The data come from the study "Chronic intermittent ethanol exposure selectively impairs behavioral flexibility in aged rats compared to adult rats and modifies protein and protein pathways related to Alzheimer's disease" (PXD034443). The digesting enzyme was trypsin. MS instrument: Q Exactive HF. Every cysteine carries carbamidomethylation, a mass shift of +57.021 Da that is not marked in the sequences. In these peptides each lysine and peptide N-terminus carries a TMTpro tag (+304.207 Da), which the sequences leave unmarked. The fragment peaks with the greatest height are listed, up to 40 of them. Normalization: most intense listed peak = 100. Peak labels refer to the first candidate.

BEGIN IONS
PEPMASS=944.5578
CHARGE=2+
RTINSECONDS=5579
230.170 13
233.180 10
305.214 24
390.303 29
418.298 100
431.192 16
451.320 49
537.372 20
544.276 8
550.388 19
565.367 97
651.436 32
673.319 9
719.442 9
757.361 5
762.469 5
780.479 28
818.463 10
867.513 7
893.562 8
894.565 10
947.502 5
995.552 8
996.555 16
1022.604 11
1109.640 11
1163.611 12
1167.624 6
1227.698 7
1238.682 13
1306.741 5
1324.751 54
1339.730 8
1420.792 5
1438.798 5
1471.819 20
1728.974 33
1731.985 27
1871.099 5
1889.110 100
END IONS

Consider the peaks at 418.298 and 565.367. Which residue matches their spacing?
Observed difference: 147.069. Matching residue: phenylalanine (F). Residue mass: 147.068.

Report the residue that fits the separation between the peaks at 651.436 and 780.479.
gap=129.043; residue=glutamate (E); residue mass=129.043

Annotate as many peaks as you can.
451.320 y1 +K, 550.388 y2 +V, 651.436 y3 +T, 780.479 y4 +E, 893.562 y5 +I, 1022.604 y6 +E, 418.298 b1 +L, 565.367 b2 +F, 719.442 b4 +PG, 995.552 b6 +FE, 762.469 y4-H2O, 390.303 a1, 537.372 a2, 431.192 int PGFE, 544.276 int PGFEI, 673.319 int PGFEIE, 305.214 intact tag

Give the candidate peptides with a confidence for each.
LFPGFEIETVK (99%)

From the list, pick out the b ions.
b1, b2, b4 and b6.

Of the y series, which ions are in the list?
y1, y2, y3, y4, y5 and y6.

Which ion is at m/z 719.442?
m/z 719.442 = b4; the first 4 residues (LFPG), charge 1+.

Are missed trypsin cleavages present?
None present.